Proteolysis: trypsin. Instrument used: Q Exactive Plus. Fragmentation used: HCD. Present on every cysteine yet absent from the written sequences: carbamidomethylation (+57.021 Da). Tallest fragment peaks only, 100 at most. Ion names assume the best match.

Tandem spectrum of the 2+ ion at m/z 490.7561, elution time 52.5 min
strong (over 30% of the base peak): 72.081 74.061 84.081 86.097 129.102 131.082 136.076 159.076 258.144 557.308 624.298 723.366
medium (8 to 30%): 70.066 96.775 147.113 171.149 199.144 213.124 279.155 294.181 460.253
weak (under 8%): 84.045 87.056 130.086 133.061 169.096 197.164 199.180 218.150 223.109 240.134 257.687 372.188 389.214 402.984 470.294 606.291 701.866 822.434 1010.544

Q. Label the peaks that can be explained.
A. 147.11 (y1 +K) | 294.18 (y2 +F) | 624.30 (y6) | 723.37 (y7 +V) | 822.43 (y8 +V) | 159.08 (b2 +SA) | 258.14 (b3 +V) | 129.10 (y1-H2O) | 130.09 (y1-NH3) | 606.29 (y6-H2O) | 240.13 (b3-H2O) | 131.08 (a2) | 171.15 (int. VV-CO) | 199.14 (int. VV) | 72.08 (Imm-V) | 84.08 (Imm-K-NH3)

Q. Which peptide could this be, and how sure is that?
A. SAVVSAGDFK, confident